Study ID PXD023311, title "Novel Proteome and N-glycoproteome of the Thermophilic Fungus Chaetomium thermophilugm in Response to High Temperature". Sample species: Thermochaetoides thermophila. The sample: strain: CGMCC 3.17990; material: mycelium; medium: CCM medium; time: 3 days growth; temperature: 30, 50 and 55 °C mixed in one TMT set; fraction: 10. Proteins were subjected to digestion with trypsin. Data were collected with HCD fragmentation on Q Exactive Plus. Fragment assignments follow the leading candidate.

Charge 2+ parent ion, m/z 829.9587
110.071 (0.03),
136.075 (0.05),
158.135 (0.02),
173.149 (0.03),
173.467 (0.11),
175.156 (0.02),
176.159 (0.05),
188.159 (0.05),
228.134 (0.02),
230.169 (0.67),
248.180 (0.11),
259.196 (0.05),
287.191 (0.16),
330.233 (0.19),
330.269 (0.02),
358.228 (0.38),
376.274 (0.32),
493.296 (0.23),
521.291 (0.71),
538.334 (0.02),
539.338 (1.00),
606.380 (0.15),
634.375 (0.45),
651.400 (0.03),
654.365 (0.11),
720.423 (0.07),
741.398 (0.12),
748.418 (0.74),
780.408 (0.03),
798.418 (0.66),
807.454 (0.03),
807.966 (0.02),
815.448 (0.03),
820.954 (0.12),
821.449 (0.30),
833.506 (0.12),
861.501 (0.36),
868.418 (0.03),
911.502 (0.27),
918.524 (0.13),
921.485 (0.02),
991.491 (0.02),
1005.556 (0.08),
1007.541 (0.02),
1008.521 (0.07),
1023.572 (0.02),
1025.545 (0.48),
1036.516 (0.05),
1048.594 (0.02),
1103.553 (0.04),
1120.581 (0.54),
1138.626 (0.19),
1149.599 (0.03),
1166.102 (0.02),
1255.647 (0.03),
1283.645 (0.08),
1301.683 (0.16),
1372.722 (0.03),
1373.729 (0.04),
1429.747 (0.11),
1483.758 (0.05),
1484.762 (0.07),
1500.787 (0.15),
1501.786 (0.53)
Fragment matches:
- 136.08: Imm-Y
- 228.13: int. IN
- 230.17: tag ion
- 259.20: a_1
- 287.19: b_1
- 330.23: a_2
- 358.23: b_2
- 376.27: y_1
- 493.30: a_3
- 521.29: b_3
- 539.34: y_2
- 606.38: a_4
- 634.38: b_4
- 654.37: y_3
- 720.42: a_5
- 741.40: y_4
- 748.42: b_5
- 780.41: y_5-H2O
- 798.42: y_5
- 820.95: precursor-H2O++
- 821.45: precursor-NH3++
- 833.51: a_6
- 861.50: b_6
- 911.50: y_6
- 918.52: b_7
- 1005.56: b_8
- 1007.54: y_7-H2O
- 1008.52: y_7-NH3
- 1025.55: y_7
- 1103.55: b_9-NH3
- 1120.58: b_9
- 1138.63: y_8
- 1255.65: a_10
- 1283.65: b_10
- 1301.68: y_9
- 1372.72: y_10
- 1373.73: y_10 isotope
Leading candidate: [+229.1629]-GAYINIGSDYK[+229.1629] [near certain, 99%]
Monoisotopic mass: 1657.9081 Da; Error: -3.2 ppm; Intensity explained: 85%; Bonds covered: 10 of 10; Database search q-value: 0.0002; Organism: Chaetomium thermophilum; Residues whose order the peaks leave open: none